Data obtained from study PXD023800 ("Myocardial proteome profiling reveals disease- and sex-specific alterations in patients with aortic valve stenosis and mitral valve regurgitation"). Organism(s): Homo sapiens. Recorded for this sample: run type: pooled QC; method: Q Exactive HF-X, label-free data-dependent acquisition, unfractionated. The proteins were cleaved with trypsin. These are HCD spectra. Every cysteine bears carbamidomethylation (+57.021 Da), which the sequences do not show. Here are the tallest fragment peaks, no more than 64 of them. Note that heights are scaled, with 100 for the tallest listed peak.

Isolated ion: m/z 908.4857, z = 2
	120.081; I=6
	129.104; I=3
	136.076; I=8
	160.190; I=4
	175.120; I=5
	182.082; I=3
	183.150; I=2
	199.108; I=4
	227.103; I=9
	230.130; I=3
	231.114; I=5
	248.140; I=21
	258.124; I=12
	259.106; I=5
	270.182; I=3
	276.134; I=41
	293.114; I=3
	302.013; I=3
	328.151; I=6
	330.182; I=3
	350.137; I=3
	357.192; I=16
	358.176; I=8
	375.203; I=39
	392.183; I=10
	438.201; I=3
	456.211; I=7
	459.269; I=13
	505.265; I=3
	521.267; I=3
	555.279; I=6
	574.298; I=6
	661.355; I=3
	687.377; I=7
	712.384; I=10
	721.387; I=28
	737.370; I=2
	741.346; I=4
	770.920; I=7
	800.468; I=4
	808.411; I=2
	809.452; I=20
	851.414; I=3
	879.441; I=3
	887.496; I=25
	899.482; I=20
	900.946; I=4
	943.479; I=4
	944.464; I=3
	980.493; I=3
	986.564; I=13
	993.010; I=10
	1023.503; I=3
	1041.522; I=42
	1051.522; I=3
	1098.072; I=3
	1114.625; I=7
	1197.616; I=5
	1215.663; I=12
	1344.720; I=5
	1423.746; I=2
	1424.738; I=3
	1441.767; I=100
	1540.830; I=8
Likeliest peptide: QFVPETQVSLLDNGLR
Certainty: secure, 99%
Runners-up: nothing close
Modifications: none
Bond coverage: 12 of 15
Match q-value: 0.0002
Protein: Cytochrome b-c1 complex subunit 1, mitochondrial (UQCRC1, P31930)
Taxon: Homo sapiens
Observed mass: 1814.957 Da
Fragment assignments: 120.081 [imm(F)], 175.120 [y1], 199.108 [int PE-CO], 227.103 [int PE], 248.140 [a2], 258.124 [b2-H2O], 259.106 [b2-NH3], 276.134 [b2], 328.151 [int PET], 357.192 [b3-H2O], 358.176 [b3-NH3], 375.203 [b3], 456.211 [int PETQ], 459.269 [y4], 555.279 [int PETQV], 574.298 [y5], 687.377 [y6], 712.384 [y13-H2O(2+)], 721.387 [y13(2+)], 770.920 [y14(2+)], 800.468 [y7], 887.496 [y8], 899.482 [precursor-H2O(2+)], 986.564 [y9], 1114.625 [y10], 1215.663 [y11], 1344.720 [y12], 1423.746 [y13-H2O], 1424.738 [y13-NH3], 1441.767 [y13], 1540.830 [y14]